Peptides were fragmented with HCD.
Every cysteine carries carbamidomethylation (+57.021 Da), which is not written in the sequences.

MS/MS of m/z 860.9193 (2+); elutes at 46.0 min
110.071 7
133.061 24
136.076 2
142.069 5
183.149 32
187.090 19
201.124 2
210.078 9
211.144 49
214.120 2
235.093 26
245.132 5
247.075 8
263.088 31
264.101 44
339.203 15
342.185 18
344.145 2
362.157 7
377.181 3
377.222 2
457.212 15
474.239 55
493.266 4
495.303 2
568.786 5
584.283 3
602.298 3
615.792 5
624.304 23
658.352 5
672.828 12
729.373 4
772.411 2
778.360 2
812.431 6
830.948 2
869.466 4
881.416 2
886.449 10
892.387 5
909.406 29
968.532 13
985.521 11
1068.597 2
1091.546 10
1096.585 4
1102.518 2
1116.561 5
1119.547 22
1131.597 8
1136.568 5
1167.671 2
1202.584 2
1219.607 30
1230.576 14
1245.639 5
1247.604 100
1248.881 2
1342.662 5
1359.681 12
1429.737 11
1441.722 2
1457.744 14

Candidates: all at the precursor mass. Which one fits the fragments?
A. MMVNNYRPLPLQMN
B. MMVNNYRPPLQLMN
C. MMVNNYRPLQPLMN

Candidate C.

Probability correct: 99%
Ions assigned:
133.06  y1
264.10  y2
377.18  y3
474.24  y4
602.30  y5
812.43  y7
968.53  y8
1131.60  y9
1245.64  y10
1359.68  y11
263.09  b2
362.16  b3
909.41  b7
1119.55  b9
1247.60  b10
624.30  b10++
672.83  b11++
1457.74  b12
729.37  b12++
247.08  y2-NH3
457.21  y4-NH3
1342.66  y11-NH3
1441.72  y12-NH3
344.15  b3-H2O
892.39  b7-NH3
1102.52  b9-NH3
1230.58  b10-NH3
615.79  b10-NH3++
235.09  a2
881.42  a7
1091.55  a9
1219.61  a10
1429.74  a12
183.15  int PL-CO
211.14  int PL
214.12  int VN
245.13  int LM
339.20  int PLQ
342.19  int PLM
495.30  int RPLQ
136.08  immonium Y